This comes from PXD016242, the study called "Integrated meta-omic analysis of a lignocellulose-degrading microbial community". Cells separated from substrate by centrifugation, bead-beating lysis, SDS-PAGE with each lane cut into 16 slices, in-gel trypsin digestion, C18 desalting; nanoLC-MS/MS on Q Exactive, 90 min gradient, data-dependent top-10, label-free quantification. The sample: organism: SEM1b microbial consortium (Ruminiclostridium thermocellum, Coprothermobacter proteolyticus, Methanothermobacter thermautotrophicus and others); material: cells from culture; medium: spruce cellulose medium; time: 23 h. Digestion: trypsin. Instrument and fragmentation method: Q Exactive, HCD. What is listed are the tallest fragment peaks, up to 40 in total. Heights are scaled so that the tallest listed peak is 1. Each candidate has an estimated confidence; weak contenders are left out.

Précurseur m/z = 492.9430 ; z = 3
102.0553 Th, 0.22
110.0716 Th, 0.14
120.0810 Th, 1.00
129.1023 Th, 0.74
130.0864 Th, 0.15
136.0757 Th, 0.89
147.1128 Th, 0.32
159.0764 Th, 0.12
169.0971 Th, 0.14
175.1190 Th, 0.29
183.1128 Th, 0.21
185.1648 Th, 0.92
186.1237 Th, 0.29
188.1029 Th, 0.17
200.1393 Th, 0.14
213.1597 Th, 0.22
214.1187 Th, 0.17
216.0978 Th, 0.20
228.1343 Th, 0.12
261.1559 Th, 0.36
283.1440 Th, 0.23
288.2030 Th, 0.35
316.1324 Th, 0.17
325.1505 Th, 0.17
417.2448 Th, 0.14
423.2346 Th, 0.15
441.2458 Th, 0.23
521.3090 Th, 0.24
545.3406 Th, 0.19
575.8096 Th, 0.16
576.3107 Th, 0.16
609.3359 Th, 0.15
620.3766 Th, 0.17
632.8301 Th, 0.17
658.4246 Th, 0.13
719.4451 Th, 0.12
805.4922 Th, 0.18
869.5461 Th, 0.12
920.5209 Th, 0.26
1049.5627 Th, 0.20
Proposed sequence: IVNTEDFLKEIR
Posterior probability: 99%
Calculated monoisotopic mass: 1475.7984 Da
Explained intensity: 52%
Species: Acetivibrio thermocellus
Residues whose order the peaks leave open: I1-V2
Interpreted peaks:
* 175.1190 = y1
* 288.2030 = y2
* 417.2448 = y3
* 545.3406 = y4
* 658.4246 = y5
* 805.4922 = y6
* 920.5209 = y7
* 1049.5627 = y8
* 575.8096 = y9++
* 632.8301 = y10++
* 213.1597 = b2
* 185.1648 = a2
* 186.1237 = int(VN-CO)
* 188.1029 = int(NT-CO)
* 214.1187 = int(VN)
* 216.0978 = int(NT)
* 102.0553 = immonium E
* 120.0810 = immonium F
* 576.3107 = y9++ isotope
Probable second peptide in the scan: QVNVPAM[Oxidation]VVFINK, 3+, precursor 492.28. Ions: y1 147.1128, b2 228.1343, y2 261.1559, b4 441.2458, y4 521.3090, b6 609.3359, y5 620.3766, y6 719.4451